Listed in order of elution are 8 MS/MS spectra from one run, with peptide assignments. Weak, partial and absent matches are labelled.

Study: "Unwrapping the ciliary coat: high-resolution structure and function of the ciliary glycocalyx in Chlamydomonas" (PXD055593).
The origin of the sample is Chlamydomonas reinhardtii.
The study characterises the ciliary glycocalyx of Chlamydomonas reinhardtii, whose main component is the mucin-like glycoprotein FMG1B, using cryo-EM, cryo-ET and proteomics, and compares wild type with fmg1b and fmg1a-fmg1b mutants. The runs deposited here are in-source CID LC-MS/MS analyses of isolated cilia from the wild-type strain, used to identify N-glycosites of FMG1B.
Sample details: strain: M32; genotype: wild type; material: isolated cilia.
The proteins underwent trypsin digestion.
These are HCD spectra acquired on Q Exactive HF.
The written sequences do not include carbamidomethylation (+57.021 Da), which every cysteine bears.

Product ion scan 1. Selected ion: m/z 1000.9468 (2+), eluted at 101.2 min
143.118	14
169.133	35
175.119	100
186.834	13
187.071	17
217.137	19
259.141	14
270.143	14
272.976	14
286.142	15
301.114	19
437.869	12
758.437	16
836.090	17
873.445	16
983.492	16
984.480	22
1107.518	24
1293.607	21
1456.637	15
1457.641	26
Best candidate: IMGGGEYGEGSGGANNFLDR (60%)
Assigned peaks: y1 175.12 | y11 1107.52 | y13 1293.61 | y14 1456.64 | a2 217.14 | int GGGE 301.11

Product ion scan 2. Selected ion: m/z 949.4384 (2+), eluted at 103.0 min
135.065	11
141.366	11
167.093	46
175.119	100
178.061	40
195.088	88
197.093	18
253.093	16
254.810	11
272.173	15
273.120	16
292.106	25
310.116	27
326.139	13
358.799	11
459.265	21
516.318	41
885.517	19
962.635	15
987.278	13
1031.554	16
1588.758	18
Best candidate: GHDGGPSEEAVTEDLLDR selected as M+1 (90%)
Assigned peaks: y1 175.12 | y4 516.32 | y9 1031.55 | b2 195.09 | b3 310.12 | y2-NH3 273.12 | b3-H2O 292.11 | a2 167.09 | int HD 253.09

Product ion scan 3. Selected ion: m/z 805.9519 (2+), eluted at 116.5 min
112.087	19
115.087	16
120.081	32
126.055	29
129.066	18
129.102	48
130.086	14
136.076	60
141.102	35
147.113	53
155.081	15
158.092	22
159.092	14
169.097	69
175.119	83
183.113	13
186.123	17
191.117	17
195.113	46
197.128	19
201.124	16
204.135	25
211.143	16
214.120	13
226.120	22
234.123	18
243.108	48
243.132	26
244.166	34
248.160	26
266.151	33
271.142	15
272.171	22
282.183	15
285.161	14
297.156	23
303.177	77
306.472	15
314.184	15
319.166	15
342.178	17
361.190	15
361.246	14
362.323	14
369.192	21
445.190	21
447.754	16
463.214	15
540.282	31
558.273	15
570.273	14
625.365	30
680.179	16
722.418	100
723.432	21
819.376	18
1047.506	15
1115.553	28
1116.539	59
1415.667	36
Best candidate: AGNVYTVALPPAGPVGK (80%)
Assigned peaks: y1 147.11 | y2 204.14 | y7 625.37 | y8 722.42 | b2 129.07 | b3 243.11 | b4 342.18 | y1-H2O 129.10 | y1-NH3 130.09 | y2-H2O 186.12 | a4 314.18 | int PAG 226.12 | int PPA 266.15 | int GNV 271.14 | int ALP 282.18 | imm. Y 136.08

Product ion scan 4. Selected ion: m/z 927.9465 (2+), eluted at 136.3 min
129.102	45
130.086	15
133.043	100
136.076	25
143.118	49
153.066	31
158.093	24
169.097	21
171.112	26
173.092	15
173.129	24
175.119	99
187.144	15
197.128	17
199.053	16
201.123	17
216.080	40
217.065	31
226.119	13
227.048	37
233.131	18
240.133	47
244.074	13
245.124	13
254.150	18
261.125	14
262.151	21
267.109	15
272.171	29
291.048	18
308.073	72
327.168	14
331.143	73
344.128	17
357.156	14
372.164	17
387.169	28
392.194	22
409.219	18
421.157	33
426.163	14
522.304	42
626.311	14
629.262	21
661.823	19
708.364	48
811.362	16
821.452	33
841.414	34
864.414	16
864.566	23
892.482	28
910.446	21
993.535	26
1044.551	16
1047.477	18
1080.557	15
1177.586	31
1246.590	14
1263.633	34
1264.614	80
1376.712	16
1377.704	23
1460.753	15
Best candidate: AVCM[Oxidation]ISN[Ammonia-loss]STAIGEIFSR (75%)
Assigned peaks: y1 175.12 | y2 262.15 | y3 409.22 | y4 522.30 | y6 708.36 | y7 821.45 | y8 892.48 | y9 993.54 | y10 1080.56 | y11 1177.59 | y12 1264.61 | y13 1377.70 | b2 171.11 | b3 331.14 | y1-NH3 158.09 | y2-NH3 245.12 | y3-NH3 392.19 | y12-H2O 1246.59 | a2 143.12 | int CM[Oxidation]I 421.16 | imm. C(cam) 133.04

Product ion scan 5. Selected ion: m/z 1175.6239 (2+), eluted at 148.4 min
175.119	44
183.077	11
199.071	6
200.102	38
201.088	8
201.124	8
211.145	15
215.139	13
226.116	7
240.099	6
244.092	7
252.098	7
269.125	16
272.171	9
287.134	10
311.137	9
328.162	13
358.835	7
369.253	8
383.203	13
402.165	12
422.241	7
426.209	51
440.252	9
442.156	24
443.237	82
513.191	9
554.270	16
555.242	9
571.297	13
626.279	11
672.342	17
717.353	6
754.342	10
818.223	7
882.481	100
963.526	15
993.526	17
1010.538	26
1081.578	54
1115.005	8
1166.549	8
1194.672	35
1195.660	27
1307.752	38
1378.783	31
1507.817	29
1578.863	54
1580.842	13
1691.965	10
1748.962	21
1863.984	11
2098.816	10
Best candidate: AQQGTDGLAEALLAQPLTQPGNR selected as M+1 (99%)
Assigned peaks: y1 175.12 | y4 443.24 | y5 571.30 | y6 672.34 | y8 882.48 | y9 1010.54 | y10 1081.58 | y11 1194.67 | y12 1307.75 | y13 1378.78 | y14 1507.82 | y15 1578.86 | y16 1691.97 | y17 1748.96 | y18 1863.98 | b2 200.10 | b3 328.16 | y4-NH3 426.21 | y5-NH3 554.27 | b2-NH3 183.08 | b3-NH3 311.14 | b8-NH3 754.34 | int AE 201.09 | int PL 211.15 | int LT 215.14 | int PGN 269.13 | int QGT 287.13 | int ALLA 369.25 | int QGTD 402.17 | int QPLT 440.25

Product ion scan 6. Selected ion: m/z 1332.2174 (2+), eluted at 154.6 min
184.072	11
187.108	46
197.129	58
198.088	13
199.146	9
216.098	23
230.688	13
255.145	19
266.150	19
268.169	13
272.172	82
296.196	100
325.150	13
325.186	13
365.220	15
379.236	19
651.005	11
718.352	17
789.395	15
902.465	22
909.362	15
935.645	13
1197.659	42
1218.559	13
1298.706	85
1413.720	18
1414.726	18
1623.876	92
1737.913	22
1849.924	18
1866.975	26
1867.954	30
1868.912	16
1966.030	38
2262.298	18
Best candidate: SVSQPVVVENPLDTPVVLAASSSNPR selected as M+1 (90%)
Assigned peaks: y2 272.17 | y7 718.35 | y8 789.40 | y9 902.47 | y12 1197.66 | y13 1298.71 | y14 1413.72 | y16 1623.88 | y17 1737.91 | y18 1866.98 | y19 1966.03 | b2 187.11 | y2-NH3 255.15 | y18-NH3 1849.92 | int PV 197.13 | int SQ-H2O 198.09 | int VV 199.15 | int SQ 216.10 | int PVV 296.20 | int QPV 325.19 | y14 isotope 1414.73

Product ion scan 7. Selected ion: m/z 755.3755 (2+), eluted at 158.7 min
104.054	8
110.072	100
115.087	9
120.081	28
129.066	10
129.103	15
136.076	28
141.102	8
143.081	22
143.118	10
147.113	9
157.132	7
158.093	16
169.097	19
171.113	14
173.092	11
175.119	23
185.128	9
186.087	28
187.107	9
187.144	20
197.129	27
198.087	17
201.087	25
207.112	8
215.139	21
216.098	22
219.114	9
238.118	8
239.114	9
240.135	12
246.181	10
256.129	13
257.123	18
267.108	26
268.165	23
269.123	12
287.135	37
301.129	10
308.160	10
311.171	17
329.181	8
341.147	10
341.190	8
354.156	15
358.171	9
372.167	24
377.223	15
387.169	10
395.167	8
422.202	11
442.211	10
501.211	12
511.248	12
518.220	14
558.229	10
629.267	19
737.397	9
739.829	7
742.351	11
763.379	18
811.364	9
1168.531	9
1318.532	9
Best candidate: ITNAAFEPASMMVK (85%)
Assigned peaks: y1 147.11 | y2 246.18 | y3 377.22 | y7 763.38 | b2 215.14 | b3 329.18 | y1-H2O 129.10 | y9-H2O^2+ 511.25 | b2-H2O 197.13 | b3-H2O 311.17 | a2 187.14 | imm. M 104.05 | imm. F 120.08

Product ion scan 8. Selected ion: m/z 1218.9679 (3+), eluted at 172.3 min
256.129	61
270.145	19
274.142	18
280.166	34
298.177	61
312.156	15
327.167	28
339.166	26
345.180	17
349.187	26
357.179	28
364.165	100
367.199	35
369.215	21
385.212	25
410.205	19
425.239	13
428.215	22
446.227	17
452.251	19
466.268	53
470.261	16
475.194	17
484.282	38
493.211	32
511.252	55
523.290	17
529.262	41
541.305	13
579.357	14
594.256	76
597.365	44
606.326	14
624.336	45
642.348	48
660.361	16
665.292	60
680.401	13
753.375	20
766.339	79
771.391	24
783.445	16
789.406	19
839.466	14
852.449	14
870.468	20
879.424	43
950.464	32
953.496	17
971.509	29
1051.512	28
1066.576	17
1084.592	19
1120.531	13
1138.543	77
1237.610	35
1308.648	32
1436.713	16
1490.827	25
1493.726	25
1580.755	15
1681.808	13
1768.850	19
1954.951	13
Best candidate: ATTATTIEVTLPVTSVIWSTSGGAAVSTALTATECGK selected as M+2 (99%)
Assigned peaks: y3 364.17 | y4 493.21 | y5 594.26 | y6 665.29 | y7 766.34 | y8 879.42 | y9 950.46 | y10 1051.51 | y11 1138.54 | y12 1237.61 | y13 1308.65 | y15 1436.71 | y16 1493.73 | y17 1580.76 | y18 1681.81 | y19 1768.85 | y20 1954.95 | b3 274.14 | b4 345.18 | b5 446.23 | b7 660.36 | b8 789.41 | y4-H2O 475.19 | y11-H2O 1120.53 | b3-H2O 256.13 | b4-H2O 327.17 | b5-H2O 428.22 | b6-H2O 529.26 | b7-H2O 642.35 | b8-H2O 771.39 | b9-H2O 870.47 | b10-H2O 971.51 | b11-H2O 1084.59 | int PVT-H2O 280.17 | int PVT 298.18 | int PVTS 385.21 | int PVTSVI 597.37